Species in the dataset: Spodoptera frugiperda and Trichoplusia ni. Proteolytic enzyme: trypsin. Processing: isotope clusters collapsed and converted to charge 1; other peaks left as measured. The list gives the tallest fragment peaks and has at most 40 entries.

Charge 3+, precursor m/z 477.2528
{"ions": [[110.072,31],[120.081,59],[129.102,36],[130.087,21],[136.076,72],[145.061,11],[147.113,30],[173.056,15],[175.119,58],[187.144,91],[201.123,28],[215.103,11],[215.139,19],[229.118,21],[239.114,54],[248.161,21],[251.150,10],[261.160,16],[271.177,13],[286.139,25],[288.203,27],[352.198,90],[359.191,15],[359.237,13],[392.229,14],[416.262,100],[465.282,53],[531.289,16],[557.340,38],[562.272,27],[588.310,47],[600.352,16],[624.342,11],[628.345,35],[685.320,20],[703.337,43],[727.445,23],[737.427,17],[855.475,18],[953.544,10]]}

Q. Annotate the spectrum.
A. y1 175.12; y2 288.20; y3 359.24; y4 416.26; y5 531.29; y6 588.31; y7 703.34; b2 239.11; b3 352.20; b4 465.28; b5 628.35; y2-17 271.18; y7-18 685.32; a5 600.35; int(DG-28) 145.06; int(DG) 173.06; int(VD) 215.10; int(HL) 251.15; H immonium 110.07; Y immonium 136.08

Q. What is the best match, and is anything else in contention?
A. THLLYVDGDGALR
Probability: 99%
Next best: none

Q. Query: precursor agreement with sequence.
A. From the calculated m/z, 477.2527, an error of +0.3 ppm follows.

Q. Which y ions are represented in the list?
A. y1, y2, y3, y4, y5, y6 and y7.

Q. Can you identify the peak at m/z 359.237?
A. Ion y3 is the peak at m/z 359.237: the last 3 residues (ALR), charge 1+.

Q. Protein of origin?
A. Kelch-like protein diablo (LOC118277738, A0A9R0ER17, Spodoptera frugiperda), residues 245 to 257 (not unique: other genes encoding it, 1).